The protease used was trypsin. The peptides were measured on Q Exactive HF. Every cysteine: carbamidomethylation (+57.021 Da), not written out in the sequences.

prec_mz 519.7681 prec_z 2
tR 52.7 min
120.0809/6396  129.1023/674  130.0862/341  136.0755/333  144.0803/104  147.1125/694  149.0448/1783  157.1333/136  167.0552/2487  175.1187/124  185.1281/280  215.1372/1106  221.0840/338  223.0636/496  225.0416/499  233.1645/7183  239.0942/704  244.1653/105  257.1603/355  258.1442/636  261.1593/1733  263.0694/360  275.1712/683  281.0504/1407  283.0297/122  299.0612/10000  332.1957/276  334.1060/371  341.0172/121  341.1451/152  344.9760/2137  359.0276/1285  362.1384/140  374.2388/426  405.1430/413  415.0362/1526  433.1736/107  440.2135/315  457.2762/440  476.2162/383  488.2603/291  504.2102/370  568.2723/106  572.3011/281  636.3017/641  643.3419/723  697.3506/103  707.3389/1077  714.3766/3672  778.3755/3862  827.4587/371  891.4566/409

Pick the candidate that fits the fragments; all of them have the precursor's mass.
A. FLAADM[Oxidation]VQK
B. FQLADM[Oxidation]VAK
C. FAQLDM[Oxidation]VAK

A, FLAADM[Oxidation]VQK.

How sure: 99%
Identified fragments:
120.0809 → imm. F
129.1023 → y1-H2O
130.0862 → y1-NH3
147.1125 → y1
157.1333 → internal-LA-CO
185.1281 → internal-LA
233.1645 → a2
257.1603 → y2-H2O
258.1442 → y2-NH3
261.1593 → b2
263.0694 → internal-DM[Oxidation]
275.1712 → y2
332.1957 → b3
334.1060 → internal-ADM[Oxidation]
362.1384 → internal-DM[Oxidation]V
374.2388 → y3
405.1430 → internal-AADM[Oxidation]
433.1736 → internal-ADM[Oxidation]V
457.2762 → y4-CH4SO
572.3011 → y5-CH4SO
636.3017 → y5
643.3419 → y6-CH4SO
707.3389 → y6
714.3766 → y7-CH4SO
778.3755 → y7
827.4587 → y8-CH4SO
891.4566 → y8